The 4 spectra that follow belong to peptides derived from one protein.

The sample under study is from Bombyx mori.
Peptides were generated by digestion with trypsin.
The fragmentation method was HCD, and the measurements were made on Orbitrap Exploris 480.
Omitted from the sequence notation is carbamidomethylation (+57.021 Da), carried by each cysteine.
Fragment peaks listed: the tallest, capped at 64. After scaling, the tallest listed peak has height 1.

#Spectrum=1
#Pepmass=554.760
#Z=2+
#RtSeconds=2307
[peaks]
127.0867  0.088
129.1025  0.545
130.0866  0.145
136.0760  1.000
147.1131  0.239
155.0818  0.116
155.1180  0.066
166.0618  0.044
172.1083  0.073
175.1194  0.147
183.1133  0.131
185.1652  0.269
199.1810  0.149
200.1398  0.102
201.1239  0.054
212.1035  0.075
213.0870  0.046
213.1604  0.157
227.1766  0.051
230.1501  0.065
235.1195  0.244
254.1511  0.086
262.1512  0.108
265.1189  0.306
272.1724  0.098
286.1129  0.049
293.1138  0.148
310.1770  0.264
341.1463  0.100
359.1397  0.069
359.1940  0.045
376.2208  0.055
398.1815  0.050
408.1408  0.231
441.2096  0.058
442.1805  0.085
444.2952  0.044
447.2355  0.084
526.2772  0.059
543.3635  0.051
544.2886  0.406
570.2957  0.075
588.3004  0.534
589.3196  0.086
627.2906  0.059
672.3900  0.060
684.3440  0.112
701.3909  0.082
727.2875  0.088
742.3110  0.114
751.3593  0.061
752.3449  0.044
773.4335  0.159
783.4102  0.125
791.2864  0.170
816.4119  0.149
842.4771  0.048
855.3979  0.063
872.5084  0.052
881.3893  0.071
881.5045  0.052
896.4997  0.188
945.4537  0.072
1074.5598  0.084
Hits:
1) YEDIPDQTK	0.99
Assigned peaks:
m/z 129.1025: y1-H2O
m/z 130.0866: y1-NH3
m/z 136.0760: imm. Y
m/z 147.1131: y1
m/z 230.1501: y2-H2O
m/z 265.1189: a2
m/z 293.1138: b2
m/z 341.1463: internal PDQ
m/z 359.1940: y3-NH3
m/z 376.2208: y3
m/z 408.1408: b3
m/z 588.3004: y5
m/z 701.3909: y6
m/z 816.4119: y7
m/z 945.4537: y8

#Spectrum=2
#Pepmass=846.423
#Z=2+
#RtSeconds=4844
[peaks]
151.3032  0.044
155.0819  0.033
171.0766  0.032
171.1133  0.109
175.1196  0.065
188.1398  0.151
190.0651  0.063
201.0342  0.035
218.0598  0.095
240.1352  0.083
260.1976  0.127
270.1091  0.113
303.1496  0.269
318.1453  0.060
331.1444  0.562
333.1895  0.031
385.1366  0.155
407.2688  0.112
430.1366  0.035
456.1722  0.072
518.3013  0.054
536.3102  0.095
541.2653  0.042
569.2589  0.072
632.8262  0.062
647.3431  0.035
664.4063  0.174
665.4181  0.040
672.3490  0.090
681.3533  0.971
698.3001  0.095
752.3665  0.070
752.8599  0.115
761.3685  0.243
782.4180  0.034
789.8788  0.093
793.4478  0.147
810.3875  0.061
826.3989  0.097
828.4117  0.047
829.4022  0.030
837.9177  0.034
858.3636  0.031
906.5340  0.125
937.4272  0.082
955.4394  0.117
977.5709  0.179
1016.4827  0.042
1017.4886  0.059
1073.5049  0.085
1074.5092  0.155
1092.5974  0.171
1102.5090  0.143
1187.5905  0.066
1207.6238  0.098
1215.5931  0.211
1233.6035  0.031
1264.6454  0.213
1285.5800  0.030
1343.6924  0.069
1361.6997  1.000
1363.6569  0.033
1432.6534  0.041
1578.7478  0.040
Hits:
1) IGCPGDDALEKEFLK	0.99
Assigned peaks:
m/z 155.0819: internal PG
m/z 171.1133: b2
m/z 190.0651: internal GC-CO
m/z 218.0598: internal GC
m/z 260.1976: y2
m/z 270.1091: internal PGD
m/z 303.1496: a3
m/z 331.1444: b3
m/z 385.1366: internal PGDD
m/z 407.2688: y3
m/z 456.1722: internal PGDDA
m/z 518.3013: y4-H2O
m/z 536.3102: y4
m/z 569.2589: internal PGDDAL
m/z 632.8262: y11^2
m/z 664.4063: y5
m/z 672.3490: y12-H2O^2
m/z 681.3533: y12^2
m/z 752.3665: y13-H2O^2
m/z 752.8599: y13-NH3^2
m/z 761.3685: y13^2
m/z 789.8788: y14^2
m/z 793.4478: y6
m/z 906.5340: y7
m/z 977.5709: y8
m/z 1092.5974: y9
m/z 1207.6238: y10
m/z 1264.6454: y11
m/z 1285.5800: b12
m/z 1343.6924: y12-H2O
m/z 1361.6997: y12
m/z 1432.6534: b13
m/z 1578.7478: y14

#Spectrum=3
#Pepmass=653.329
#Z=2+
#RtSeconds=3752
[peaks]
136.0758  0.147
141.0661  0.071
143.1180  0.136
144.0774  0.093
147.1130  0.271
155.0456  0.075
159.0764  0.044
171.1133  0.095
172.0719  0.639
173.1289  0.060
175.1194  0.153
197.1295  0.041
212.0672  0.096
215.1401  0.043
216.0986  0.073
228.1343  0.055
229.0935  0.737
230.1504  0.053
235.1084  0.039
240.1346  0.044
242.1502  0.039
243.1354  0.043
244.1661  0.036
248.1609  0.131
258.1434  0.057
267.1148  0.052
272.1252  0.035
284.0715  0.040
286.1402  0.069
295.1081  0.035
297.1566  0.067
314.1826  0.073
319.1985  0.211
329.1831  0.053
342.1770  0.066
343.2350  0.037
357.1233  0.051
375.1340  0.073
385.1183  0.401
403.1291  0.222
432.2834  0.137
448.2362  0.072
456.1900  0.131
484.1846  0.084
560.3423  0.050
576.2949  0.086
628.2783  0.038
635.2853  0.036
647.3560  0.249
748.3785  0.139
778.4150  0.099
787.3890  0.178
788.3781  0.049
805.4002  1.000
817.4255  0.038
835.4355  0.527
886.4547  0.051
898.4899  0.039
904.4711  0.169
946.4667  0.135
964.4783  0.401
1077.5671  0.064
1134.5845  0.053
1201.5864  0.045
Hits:
1) NGGLEGMSQLATK	0.99
Assigned peaks:
m/z 143.1180: internal GL-CO
m/z 144.0774: a2
m/z 147.1130: y1
m/z 155.0456: b2-NH3
m/z 171.1133: internal GL
m/z 172.0719: b2
m/z 212.0672: b3-NH3
m/z 215.1401: internal LE-CO
m/z 216.0986: internal SQ
m/z 228.1343: internal GGL
m/z 229.0935: b3
m/z 230.1504: y2-H2O
m/z 242.1502: internal QL
m/z 243.1354: internal LE
m/z 248.1609: y2
m/z 314.1826: a4
m/z 319.1985: y3
m/z 329.1831: internal SQL
m/z 342.1770: b4
m/z 432.2834: y4
m/z 560.3423: y5
m/z 778.4150: y7
m/z 817.4255: y8-H2O
m/z 835.4355: y8
m/z 946.4667: y9-H2O
m/z 964.4783: y9
m/z 1077.5671: y10
m/z 1134.5845: y11

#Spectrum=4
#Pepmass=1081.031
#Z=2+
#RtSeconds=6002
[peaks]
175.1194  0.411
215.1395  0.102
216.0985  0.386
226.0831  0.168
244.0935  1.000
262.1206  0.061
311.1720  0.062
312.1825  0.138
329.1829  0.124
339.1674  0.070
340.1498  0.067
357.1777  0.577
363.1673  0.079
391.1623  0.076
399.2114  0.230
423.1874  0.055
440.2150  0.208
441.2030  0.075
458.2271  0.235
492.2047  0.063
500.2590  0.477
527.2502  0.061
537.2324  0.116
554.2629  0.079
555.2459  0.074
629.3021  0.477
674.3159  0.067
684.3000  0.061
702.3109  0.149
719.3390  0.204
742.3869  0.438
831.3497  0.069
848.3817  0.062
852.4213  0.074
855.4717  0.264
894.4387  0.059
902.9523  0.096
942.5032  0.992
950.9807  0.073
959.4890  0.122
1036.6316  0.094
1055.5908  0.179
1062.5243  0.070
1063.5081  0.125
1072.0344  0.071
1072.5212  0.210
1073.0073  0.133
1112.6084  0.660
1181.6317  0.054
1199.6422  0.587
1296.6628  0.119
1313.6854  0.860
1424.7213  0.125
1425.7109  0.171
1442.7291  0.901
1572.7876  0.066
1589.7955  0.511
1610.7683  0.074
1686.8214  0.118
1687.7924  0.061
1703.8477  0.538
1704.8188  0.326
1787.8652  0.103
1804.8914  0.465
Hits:
1) NELTNFENSGISLLETSHR	0.99
Assigned peaks:
m/z 175.1194: y1
m/z 215.1395: internal LT
m/z 216.0985: a2
m/z 226.0831: b2-H2O
m/z 244.0935: b2
m/z 262.1206: internal NF
m/z 312.1825: y2
m/z 329.1829: a3
m/z 339.1674: b3-H2O
m/z 340.1498: b3-NH3
m/z 357.1777: b3
m/z 363.1673: internal TNF
m/z 391.1623: internal NFE
m/z 399.2114: y3
m/z 440.2150: b4-H2O
m/z 441.2030: b4-NH3
m/z 458.2271: b4
m/z 500.2590: y4
m/z 554.2629: b5-H2O
m/z 555.2459: b5-NH3
m/z 629.3021: y5
m/z 702.3109: b6-NH3
m/z 719.3390: b6
m/z 742.3869: y6
m/z 831.3497: b7-NH3
m/z 848.3817: b7
m/z 852.4213: y15^2
m/z 855.4717: y7
m/z 894.4387: y16-NH3^2
m/z 902.9523: y16^2
m/z 942.5032: y8
m/z 950.9807: y17-NH3^2
m/z 959.4890: y17^2
m/z 1055.5908: y9
m/z 1072.0344: precursor-H2O^2
m/z 1072.5212: precursor-NH3^2
m/z 1112.6084: y10
m/z 1181.6317: y11-H2O
m/z 1199.6422: y11
m/z 1296.6628: y12-NH3
m/z 1313.6854: y12
m/z 1424.7213: y13-H2O
m/z 1425.7109: y13-NH3
m/z 1442.7291: y13
m/z 1589.7955: y14
m/z 1686.8214: y15-NH3
m/z 1703.8477: y15
m/z 1787.8652: y16-NH3
m/z 1804.8914: y16

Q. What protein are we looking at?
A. Phosphoserine aminotransferase (692964, Q2F5M8).

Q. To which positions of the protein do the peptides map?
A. NELTNFENSGISLLETSHR (24-42), YEDIPDQTK (126-134), NGGLEGMSQLATK (256-268), IGCPGDDALEKEFLK (302-316).

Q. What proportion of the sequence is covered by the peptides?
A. 56/364 residues (15%).